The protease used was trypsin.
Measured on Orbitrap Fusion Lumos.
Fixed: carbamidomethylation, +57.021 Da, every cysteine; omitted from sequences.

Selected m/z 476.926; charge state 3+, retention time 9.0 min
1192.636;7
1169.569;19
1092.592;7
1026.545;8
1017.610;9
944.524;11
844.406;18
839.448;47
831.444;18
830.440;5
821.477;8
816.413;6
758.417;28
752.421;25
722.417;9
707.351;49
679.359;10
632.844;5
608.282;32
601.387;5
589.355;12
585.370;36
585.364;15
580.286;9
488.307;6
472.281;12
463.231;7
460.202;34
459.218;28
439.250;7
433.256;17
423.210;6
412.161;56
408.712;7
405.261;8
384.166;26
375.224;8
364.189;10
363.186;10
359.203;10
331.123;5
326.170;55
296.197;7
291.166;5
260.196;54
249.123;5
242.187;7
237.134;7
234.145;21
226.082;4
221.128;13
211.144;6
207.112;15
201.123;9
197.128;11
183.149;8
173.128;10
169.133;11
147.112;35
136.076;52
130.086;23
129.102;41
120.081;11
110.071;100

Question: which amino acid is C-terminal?
Lysine, written K.

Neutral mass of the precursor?
It is 1427.756 Da, since (m/z − 1.00728) × 3 gives that value.

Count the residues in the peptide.
Its length is 12 residues.

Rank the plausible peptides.
[-17.0265]-QYHPVVHPLDLK (99%)

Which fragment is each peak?
110.071 imm H, 129.102 y1-H2O, 130.086 y1-NH3, 136.076 imm Y, 147.112 y1, 169.133 int. PV-CO, 183.149 int. PL-CO, 197.128 int. PV, 211.144 int. PL, 237.134 int. VH, 242.187 y2-H2O, 260.196 y2, 296.197 int. PVV, 326.170 int. PLD, 375.224 y3, 384.166 a3, 412.161 b3, 433.256 int. HPVV, 463.231 int. HPLD, 488.307 y4, 580.286 a5, 585.364 y5, 608.282 b5, 679.359 a6, 707.351 b6, 722.417 y6, 816.413 a7, 821.477 y7, 844.406 b7, 1017.610 y9, 1169.569 b10

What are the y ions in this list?
y1, y2, y3, y4, y5, y6, y7 and y9.

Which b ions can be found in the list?
b3, b5, b6, b7 and b10.

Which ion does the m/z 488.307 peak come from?
Identity of m/z 488.307: y4 - the last 4 residues (LDLK), charge 1+.